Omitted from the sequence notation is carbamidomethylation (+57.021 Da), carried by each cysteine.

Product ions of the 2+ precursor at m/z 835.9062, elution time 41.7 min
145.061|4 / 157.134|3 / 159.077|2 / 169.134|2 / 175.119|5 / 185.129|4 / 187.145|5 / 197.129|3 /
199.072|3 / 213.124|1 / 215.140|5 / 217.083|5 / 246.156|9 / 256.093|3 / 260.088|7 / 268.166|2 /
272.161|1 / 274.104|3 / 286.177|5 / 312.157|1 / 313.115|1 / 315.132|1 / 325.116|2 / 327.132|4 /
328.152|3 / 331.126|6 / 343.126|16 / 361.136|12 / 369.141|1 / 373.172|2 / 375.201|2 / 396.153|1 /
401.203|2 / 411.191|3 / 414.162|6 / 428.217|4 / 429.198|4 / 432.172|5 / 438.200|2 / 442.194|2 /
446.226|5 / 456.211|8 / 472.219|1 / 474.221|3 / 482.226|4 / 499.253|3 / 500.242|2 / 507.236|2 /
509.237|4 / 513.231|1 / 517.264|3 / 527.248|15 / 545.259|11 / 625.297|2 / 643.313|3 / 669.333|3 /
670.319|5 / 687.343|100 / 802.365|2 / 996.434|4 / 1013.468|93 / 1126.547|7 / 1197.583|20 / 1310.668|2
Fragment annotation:
175.119: y1 +R
246.156: y2 +A
375.201: y3 +E
687.343: y6 +PTN
802.365: y7 +D
1013.468: y9 +PN
507.236: y9++
1126.547: y10 +I
1197.583: y11 +A
1310.668: y12 +I
145.061: b2 +SG
260.088: b3 +D
361.136: b4 +T
474.221: b5 +I
545.259: b6 +A
472.219: y4-NH3
669.333: y6-H2O
670.319: y6-NH3
996.434: y9-NH3
343.126: b4-H2O
456.211: b5-H2O
527.248: b6-H2O
446.226: a5
517.264: a6
157.134: internal-IA-CO
185.129: internal-IA
187.145: internal-TI-CO
197.129: internal-TI-H2O
199.072: internal-DT-H2O
215.140: internal-TI
217.083: internal-DT
256.093: internal-GDT-H2O
268.166: internal-TIA-H2O
274.104: internal-GDT
286.177: internal-TIA
315.132: internal-NEA
327.132: internal-PND
401.203: internal-DTIA
442.194: internal-PTNE
513.231: internal-PTNEA
Assignment: SGDTIAIPNDPTNEAR
Confidence: 99%
Mods: none | Elemental formula: C68H111N21O28 | Explained intensity: 86% | Bond coverage: 11 of 15 | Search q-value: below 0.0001 | Protein: Lipoprotein (HMPREF9195_02372, A0AA87NN64) | Position in protein: 126-141 | Observed mass: 1669.798 Da | Order not shown by the fragments: S1-G2, P8-N9, P11-N13

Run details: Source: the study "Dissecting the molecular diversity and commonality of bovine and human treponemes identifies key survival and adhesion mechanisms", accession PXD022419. Recorded for this sample: material: cell pellet. The digesting enzyme was trypsin. Run on Q Exactive.